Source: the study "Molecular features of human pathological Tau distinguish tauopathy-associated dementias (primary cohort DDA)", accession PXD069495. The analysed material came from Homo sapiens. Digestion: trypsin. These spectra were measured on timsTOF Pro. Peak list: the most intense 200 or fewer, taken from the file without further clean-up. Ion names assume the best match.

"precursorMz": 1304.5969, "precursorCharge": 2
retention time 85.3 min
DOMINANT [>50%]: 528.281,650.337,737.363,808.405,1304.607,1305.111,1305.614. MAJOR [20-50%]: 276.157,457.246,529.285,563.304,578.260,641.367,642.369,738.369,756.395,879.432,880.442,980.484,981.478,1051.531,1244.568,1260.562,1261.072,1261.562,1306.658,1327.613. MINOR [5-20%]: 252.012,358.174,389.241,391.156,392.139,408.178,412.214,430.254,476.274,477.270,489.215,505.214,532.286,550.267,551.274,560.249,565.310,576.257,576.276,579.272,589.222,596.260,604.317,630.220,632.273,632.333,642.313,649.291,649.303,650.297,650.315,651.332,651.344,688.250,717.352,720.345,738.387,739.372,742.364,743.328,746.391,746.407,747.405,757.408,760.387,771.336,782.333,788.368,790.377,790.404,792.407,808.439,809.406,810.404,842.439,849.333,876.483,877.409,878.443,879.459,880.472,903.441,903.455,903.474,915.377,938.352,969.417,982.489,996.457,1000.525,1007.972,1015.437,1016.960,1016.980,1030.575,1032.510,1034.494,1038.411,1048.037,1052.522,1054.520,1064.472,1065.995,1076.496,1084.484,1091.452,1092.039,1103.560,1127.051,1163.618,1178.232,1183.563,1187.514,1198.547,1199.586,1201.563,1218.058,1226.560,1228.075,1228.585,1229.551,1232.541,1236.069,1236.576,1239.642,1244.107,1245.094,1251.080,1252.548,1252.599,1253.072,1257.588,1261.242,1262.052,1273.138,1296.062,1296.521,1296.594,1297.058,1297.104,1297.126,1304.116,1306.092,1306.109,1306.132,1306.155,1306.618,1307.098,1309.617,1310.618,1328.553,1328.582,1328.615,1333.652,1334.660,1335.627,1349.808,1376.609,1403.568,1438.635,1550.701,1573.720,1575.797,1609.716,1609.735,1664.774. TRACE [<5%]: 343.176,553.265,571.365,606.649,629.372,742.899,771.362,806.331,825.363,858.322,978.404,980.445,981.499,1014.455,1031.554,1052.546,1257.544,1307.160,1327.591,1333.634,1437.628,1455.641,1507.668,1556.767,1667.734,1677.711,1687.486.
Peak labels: y7 (737.363), parent(2+)+2i (1305.614), parent(2+)+i (1305.111), parent(2+) (1304.607), y6 (650.337), y8 (808.405), y2 (276.157), y5 (563.304), y7+i (738.369), y4 (476.274), y6+i (651.344), y7+2i (739.372), y8+i (809.406), y8+2i (810.404), y3 (389.241), b4 (550.267), y8-H2O (790.404), parent(2+)+3i (1306.109), y14(2+) (742.364), y7-NH3 (720.345), y6-H2O (632.333)
ID: LC(+71.04)YVALDFEQEM(+15.99)ATVASSSSLEK (90%)
Elemental formula: C112H178N26O41S2 | Error: -11.2 ppm | Backbone bonds with an ion: 9 of 22 | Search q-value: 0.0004 | Observed mass: 2607.179 Da